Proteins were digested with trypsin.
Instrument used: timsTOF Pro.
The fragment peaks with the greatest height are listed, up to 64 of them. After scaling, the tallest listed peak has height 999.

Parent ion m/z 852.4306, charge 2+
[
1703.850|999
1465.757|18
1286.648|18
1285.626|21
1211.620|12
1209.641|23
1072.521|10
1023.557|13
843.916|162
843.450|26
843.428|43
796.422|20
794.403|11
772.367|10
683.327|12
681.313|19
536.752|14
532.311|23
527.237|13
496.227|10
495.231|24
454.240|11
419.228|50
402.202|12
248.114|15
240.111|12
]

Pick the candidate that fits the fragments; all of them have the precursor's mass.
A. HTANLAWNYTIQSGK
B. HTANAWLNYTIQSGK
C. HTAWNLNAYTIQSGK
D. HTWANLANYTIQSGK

B

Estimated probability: 99%
Peak labels: y4 = 419.23; y5 = 532.31; y7 = 796.42; y9 = 1023.56; y10 = 1209.64; y13 = 1465.76; b5 = 495.23; b6 = 681.31; b7 = 794.40; b11 = 1285.63; y4-NH3 = 402.20; prec-H2O^2 = 843.43; prec-NH3^2 = 843.92; prec = 1703.85